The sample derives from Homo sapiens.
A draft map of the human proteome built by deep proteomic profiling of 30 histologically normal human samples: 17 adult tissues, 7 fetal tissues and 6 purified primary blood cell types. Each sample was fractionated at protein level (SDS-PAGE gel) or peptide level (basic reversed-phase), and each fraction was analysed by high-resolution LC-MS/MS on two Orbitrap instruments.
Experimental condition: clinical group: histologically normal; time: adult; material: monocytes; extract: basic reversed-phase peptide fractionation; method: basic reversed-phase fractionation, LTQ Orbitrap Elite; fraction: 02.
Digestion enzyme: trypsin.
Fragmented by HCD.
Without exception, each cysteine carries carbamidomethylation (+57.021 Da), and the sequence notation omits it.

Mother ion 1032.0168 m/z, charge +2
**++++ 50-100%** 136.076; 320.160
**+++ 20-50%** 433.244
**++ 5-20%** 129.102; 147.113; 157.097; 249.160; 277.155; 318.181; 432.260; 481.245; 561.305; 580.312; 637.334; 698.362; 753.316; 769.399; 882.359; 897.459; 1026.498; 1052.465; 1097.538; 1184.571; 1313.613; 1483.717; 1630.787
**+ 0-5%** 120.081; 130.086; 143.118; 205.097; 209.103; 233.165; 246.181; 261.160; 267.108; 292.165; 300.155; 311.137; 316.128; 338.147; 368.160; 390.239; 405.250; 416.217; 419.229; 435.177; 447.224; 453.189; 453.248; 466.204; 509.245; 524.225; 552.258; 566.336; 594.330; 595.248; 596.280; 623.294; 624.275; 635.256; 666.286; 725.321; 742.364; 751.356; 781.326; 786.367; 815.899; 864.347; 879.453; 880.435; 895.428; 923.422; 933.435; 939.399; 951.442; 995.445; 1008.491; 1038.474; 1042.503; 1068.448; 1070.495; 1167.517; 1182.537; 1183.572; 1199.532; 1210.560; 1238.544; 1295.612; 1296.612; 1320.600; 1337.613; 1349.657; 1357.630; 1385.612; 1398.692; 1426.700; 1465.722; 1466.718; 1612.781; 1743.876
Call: [Carbamyl]-LYLFGLESAEQAHEWVK [confident]
Modified residues: carbamylation on the N-terminus | Calculated mass: 2062.0160 Da | Precursor mass error: +1.5 ppm | Taxon: Homo sapiens | Observed mass: 2062.019 Da
Interpreted peaks: b2 (320.160), imm Y (136.076), b3 (433.244), y13 (1483.717), b1 (157.097), y5 (698.362), y14 (1630.787), y11 (1313.613), y10 (1184.571), int. YL (277.155), int. LFG (318.181), a1 (129.102), int. YL-28 (249.160), y6 (769.399), y3 (432.260), b5 (637.334), b4 (580.312), y4 (561.305), y8 (1026.498), y9 (1097.538), y7 (897.459), y1 (147.113), int. YLFG (481.245), y2 (246.181), y12 (1426.700), a3 (405.250), int. HEW (453.189), int. AHE (338.147), int. HEWV (552.258), y15 (1743.876), int. LF (261.160), y7-17 (880.435), y14^2 (815.899), int. LF-28 (233.165), int. FG (205.097), y11-18 isotope (1296.612), y1-17 (130.086), int. EQAH (466.204), y11-18 (1295.612), imm F (120.081), a2 (292.165), int. AHEW (524.225), int. HE (267.108), int. EW (316.128), int. FGLE (447.224), int. GLE (300.155), b7 (879.453), int. HEW-18 (435.177), y13^2 (742.364), y8-18 (1008.491), int. AH (209.103), y14-18 (1612.781)